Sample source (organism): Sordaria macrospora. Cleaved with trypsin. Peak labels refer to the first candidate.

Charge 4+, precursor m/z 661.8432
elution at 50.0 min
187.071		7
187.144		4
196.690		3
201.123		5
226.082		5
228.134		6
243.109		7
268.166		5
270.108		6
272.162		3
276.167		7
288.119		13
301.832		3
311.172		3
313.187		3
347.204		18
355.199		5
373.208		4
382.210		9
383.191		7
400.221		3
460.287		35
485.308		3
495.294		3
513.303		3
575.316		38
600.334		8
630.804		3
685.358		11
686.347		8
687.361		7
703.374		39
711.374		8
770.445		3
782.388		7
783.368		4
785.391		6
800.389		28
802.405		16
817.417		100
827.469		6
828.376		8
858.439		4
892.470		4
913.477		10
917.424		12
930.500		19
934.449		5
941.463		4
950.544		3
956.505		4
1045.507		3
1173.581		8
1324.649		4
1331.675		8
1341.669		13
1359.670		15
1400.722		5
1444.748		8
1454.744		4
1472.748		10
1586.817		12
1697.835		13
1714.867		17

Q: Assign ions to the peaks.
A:
276.167	y2 +TR
347.204	y3 +A
460.287	y4 +L
575.316	y5 +D
703.374	y6 +Q
817.417	y7 +N
930.500	y8 +L
858.439	y23³⁺
187.071	b2 +AD
288.119	b3 +T
600.334	b6 +IKA
687.361	b7 +S
802.405	b8 +D
917.424	b9 +D
1045.507	b10 +K
1173.581	b11 +Q
630.804	b12²⁺ +S
1359.670	b13 +V
1472.748	b14 +L
1586.817	b15 +N
1714.867	b16 +Q
685.358	y6-H2O
686.347	y6-NH3
800.389	y7-NH3
913.477	y8-NH3
270.108	b3-H2O
383.191	b4-H2O
1341.669	b13-H2O
1454.744	b14-H2O
785.391	b15-NH3²⁺
1697.835	b16-NH3
1331.675	a13
228.134	internal-LN
243.109	internal-NQ

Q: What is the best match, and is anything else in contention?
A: ADTIKASDDKQSVLNQLNQDLATR
Estimated confidence: very high

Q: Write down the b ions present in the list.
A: b2, b3, b6, b7, b8, b9, b10, b11, b12, b13, b14, b15 and b16.